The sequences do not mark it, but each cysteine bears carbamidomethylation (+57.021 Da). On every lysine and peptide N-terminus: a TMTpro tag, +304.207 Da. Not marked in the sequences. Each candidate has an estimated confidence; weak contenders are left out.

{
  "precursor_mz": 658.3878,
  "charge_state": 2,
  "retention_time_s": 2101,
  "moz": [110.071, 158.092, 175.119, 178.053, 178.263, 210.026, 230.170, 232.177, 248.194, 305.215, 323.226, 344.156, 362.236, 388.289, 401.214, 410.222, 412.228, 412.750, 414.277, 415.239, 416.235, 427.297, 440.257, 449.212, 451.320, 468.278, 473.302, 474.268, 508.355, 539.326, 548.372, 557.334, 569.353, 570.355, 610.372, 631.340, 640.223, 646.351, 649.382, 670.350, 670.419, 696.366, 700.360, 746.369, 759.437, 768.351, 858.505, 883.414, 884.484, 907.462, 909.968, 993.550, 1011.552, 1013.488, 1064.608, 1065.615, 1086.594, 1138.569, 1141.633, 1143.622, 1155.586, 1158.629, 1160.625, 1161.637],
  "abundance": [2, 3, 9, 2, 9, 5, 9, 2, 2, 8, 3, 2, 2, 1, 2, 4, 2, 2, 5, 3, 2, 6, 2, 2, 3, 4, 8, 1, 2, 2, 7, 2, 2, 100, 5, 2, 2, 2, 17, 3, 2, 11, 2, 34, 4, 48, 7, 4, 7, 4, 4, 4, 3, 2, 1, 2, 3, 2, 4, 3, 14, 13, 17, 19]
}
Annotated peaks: 175.119: y1 +R | 474.268: y4 +LAD | 473.302: b2 +AP | 1141.633: b8 | 158.092: y1-NH3 | 344.156: y3-NH3 | 649.382: precursor-H2O^2 | 305.215: cleaved tag
Candidates:
#1 APIQQLADR | 90%
Formula: C51[13C]7H99N15[15N]2O17 | Calculated monoisotopic mass: 1314.7580 Da | Explained intensity: 11% | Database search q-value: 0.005 | Protein: Copper-transporting ATPase 2 (Atp7b, Q64446) | Location: 913-921 | Organism: Mus musculus

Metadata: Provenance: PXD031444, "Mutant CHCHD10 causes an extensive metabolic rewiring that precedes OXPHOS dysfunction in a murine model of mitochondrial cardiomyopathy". The sample comes from Mus musculus. Heart tissue was minced, homogenized and lysed in 9 M urea, 50 mM Tris pH 8 with phosphatase and protease inhibitors. LC-MS/MS was run on an Orbitrap Fusion Lumos. The sample: material: heart. Proteins were cut into peptides with trypsin. The spectra come from Orbitrap Fusion Lumos, and fragmentation was by HCD.